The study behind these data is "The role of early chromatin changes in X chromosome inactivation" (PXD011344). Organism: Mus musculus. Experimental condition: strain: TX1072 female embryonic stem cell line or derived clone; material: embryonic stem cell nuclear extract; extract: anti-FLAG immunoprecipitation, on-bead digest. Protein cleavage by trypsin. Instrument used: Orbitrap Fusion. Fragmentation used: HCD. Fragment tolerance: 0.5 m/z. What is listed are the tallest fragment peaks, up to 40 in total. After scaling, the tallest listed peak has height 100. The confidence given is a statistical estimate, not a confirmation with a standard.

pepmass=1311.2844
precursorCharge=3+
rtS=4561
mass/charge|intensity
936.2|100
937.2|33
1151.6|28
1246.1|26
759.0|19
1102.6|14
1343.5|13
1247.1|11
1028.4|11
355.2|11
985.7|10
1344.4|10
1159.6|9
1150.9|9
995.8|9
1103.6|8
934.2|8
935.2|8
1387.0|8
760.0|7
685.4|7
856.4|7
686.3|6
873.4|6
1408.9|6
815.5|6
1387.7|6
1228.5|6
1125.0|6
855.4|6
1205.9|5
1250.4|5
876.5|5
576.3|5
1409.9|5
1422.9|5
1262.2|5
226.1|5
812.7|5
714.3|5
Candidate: EVGCSNLGISQASPSSLPSFVPQ[Deamidated]EPTSEPEYHSSNLR [about even, 55%]; else EVGCSNLGISQASPSSLPSFVPQEPTSEPEYHSSNLR isolated at M+1 [less likely, 20%]; else something else [less likely, 25%]
The extra dalton could be deamidation or an isotope peak.
Neutral mass: 3930.831 Da
Matched peaks, assuming the first: 576.3 [y5]; 876.5 [y7]; 1102.6 [y9]; 759.0 [y13++]; 936.2 [y16++]; 1151.6 [y20++]; 1387.0 [y25++]; 1422.9 [y26++]; 873.4 [b9]; 1159.6 [b12]; 685.4 [b7-H2O]; 856.4 [b9-NH3]; 1228.5 [b13-H2O]; 985.7 [y27-H2O+++ or y17++]; 1343.5 [b14 or y24++]; 1103.6 [y9 13C]